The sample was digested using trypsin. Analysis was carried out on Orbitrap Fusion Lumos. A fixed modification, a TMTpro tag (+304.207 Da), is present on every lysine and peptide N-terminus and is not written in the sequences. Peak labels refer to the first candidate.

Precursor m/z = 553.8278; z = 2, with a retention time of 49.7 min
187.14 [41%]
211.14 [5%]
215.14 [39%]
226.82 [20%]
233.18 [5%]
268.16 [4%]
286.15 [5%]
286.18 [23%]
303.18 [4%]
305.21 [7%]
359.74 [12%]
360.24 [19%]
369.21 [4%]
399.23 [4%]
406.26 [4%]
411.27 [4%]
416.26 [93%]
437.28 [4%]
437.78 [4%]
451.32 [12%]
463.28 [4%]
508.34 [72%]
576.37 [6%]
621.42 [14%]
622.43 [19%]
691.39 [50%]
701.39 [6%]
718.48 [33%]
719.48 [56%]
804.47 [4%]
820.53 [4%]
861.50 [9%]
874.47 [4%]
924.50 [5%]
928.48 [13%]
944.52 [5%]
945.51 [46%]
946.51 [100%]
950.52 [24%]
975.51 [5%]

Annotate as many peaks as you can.
- y4, 416.26
- b4, 691.39
- b6, 861.50
- intact tag, 305.21
- y7, 701.39
- b3, 576.37
- y3-NH3, 286.15
- y3, 303.18
- y4-NH3, 399.23
- b5, 804.47
- b2, 463.28
- b1, 406.26

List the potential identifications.
* TGLDIGAR (very strong, 98%)

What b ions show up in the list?
b1, b2, b3, b4, b5 and b6.